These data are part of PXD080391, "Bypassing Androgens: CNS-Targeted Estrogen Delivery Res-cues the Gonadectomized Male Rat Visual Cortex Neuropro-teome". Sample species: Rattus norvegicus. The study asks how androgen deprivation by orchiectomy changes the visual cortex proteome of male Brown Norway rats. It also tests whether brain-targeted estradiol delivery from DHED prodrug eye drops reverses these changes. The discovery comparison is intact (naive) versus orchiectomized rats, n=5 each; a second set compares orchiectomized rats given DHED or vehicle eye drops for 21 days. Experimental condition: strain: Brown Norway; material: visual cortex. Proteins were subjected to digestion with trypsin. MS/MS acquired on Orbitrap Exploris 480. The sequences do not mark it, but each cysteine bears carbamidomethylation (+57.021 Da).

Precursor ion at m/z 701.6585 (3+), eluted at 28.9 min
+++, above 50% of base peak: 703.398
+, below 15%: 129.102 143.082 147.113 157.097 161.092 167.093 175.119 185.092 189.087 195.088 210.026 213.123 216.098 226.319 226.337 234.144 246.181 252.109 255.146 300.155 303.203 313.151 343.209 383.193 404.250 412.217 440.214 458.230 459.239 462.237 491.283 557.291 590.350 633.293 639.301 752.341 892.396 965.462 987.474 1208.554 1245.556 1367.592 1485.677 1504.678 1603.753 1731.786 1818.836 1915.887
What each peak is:
m/z 129.102: y1-H2O
m/z 147.113: y1
m/z 161.092: a2
m/z 189.087: b2
m/z 234.144: y2
m/z 462.237: y4
m/z 752.341: y14^2+
Ranked matches:
1. STPSQVTSAEEKDGHSPMSK | fairly high, 90%
PTMs: none; Calculated monoisotopic mass: 2101.9586 Da; Explained intensity: 8%; Bond coverage: 5 of 19; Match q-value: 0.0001; Neutral mass: 2101.954 Da